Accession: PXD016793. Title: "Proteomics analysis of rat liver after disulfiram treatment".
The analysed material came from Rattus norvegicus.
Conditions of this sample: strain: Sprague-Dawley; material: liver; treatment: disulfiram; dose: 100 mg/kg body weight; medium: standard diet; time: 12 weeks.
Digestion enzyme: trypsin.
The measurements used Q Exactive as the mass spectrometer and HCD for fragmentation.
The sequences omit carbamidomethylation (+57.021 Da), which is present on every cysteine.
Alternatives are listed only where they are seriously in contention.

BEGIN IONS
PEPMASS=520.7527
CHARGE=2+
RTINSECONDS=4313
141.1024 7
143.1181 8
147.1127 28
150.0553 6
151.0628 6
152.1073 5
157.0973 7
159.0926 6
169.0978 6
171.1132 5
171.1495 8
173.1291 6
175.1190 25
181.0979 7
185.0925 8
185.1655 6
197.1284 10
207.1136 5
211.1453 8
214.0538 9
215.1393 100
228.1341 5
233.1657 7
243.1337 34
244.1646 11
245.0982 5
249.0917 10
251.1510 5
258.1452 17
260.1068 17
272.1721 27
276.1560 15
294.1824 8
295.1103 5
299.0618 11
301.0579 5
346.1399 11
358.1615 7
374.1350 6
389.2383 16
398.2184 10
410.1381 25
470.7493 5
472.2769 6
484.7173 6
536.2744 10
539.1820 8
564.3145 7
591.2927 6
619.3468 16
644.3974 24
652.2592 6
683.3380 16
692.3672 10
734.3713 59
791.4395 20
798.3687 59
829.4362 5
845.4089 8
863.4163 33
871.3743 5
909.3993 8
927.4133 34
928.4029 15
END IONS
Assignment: LEDFM[Oxidation]IEK
Certainty: 99%
Alternatives: none found
Mods: oxidation on M5
Error: +1.2 ppm
Share of listed intensity explained: 56%
Bond coverage: 7 of 7
Order not fixed by the main ion series: none
Peak annotations: y1 (147.1127) | y2 (276.1560) | y3 (389.2383) | y4 (536.2744) | y5 (683.3380) | y6 (798.3687) | y7 (927.4133) | b2 (243.1337) | b3 (358.1615) | b5 (652.2592) | y2-18 (258.1452) | y4-64 (472.2769) | y5-64 (619.3468) | y6-64 (734.3713) | y7-64 (863.4163) | y7-18 (909.3993) | a2 (215.1393) | internal DFM[Oxidation] (410.1381) | internal EDFM[Oxidation] (539.1820)